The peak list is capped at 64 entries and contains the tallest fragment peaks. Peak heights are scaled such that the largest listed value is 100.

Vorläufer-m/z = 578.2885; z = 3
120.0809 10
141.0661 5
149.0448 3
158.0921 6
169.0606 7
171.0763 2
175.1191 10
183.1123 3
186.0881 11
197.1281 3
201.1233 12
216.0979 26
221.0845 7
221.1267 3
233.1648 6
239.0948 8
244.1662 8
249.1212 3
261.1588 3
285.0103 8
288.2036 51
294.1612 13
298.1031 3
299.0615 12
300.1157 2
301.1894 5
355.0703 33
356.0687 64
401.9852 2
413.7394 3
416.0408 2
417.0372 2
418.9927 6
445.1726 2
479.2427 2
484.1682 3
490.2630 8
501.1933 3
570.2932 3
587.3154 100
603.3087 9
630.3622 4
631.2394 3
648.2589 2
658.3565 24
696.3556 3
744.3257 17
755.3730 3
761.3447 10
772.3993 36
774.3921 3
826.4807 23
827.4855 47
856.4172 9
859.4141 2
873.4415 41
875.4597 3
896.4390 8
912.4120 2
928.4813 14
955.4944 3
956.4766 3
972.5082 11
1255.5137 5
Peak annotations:
| m/z | ion |
|---|---|
| 175.1191 | y1 |
| 288.2036 | y2 |
| 490.2630 | y4 |
| 587.3154 | y5 |
| 294.1612 | y5²⁺ |
| 658.3565 | y6 |
| 772.3993 | y7 |
| 873.4415 | y8 |
| 972.5082 | y9 |
| 774.3921 | y14²⁺ |
| 186.0881 | b2 |
| 501.1933 | b5 |
| 648.2589 | b6 |
| 761.3447 | b7 |
| 570.2932 | y5-NH3 |
| 755.3730 | y7-NH3 |
| 856.4172 | y8-NH3 |
| 955.4944 | y9-NH3 |
| 169.0606 | b2-NH3 |
| 298.1031 | b3-NH3 |
| 484.1682 | b5-NH3 |
| 631.2394 | b6-NH3 |
| 744.3257 | b7-NH3 |
| 158.0921 | a2 |
| 183.1123 | int(VT-H2O) |
| 201.1233 | int(VT) |
| 216.0979 | int(TN) |
| 233.1648 | int(FL-CO) |
| 261.1588 | int(FL) |
| 120.0809 | immonium F |
Peptide: ANEGEFLVTNAPSDLR
How sure: almost certain
PTMs: none; Elemental formula: C74H117N21O27; Theoretical neutral mass: 1731.8428 Da; Observed mass: 1731.844 Da; Residues the ladder does not order: A1-N2, E3-E5, S13-D14

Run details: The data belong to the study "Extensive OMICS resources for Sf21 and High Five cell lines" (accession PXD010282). Species listed for the study: Spodoptera frugiperda and Trichoplusia ni. Sample details: strain: High Five; material: cells; extract: tryptic peptides, high pH reversed-phase prefractionated; method: MaxQuant Andromeda peak list, HCD FTMS. Enzyme used for proteolysis: trypsin. Charge deconvolution was applied to those fragments whose charge was readable.